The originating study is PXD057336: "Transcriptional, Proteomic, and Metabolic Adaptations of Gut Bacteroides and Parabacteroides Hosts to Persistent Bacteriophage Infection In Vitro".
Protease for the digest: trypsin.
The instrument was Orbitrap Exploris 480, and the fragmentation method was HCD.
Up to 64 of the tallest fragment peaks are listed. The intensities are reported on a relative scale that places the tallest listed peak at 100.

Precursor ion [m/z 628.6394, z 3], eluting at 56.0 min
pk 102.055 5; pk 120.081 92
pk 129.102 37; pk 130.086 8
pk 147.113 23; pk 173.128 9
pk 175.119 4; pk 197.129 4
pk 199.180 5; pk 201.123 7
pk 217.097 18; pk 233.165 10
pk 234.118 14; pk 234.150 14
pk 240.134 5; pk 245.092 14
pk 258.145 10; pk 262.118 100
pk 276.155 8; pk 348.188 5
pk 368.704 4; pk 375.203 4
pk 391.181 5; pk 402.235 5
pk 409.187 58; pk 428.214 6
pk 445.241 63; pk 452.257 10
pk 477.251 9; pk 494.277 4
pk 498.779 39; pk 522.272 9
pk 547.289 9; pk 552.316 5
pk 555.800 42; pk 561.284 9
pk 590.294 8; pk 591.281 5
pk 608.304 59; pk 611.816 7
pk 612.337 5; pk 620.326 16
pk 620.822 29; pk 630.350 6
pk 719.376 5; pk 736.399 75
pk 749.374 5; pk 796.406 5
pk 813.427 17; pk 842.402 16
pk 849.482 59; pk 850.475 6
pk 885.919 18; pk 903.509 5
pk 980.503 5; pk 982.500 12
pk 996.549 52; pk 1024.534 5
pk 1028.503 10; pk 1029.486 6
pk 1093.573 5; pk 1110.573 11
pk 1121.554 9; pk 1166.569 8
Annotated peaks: 147.11 (y1 +K) | 276.16 (y2 +E) | 391.18 (y3 +D) | 561.28 (y5 +GI) | 980.50 (y8 +KQY) | 1166.57 (y10 +GE) | 842.40 (y15^2+) | 885.92 (y16^2+ +S) | 201.12 (b2 +LS) | 258.15 (b3 +G) | 129.10 (y1-18) | 130.09 (y1-17) | 240.13 (b3-18) | 173.13 (a2) | 102.06 (Imm-E)
Sequence: LSGESLMGEKQYGIDEK - 90%
PTMs: none | Molecular formula: C80H130N20O30S | Precursor error: -1.0 ppm | Share of listed intensity explained: 15% | Bonds covered: 9 of 16 | Observed mass: 1882.896 Da
Probable second peptide in the scan: FNFIKYPNSK, 2+, precursor 629.33. Ions: 262.12 (b2) | 348.19 (y3) | 409.19 (b3) | 445.24 (y4) | 522.27 (b4) | 608.30 (y5) | 736.40 (y6) | 813.43 (b6) | 849.48 (y7) | 996.55 (y8)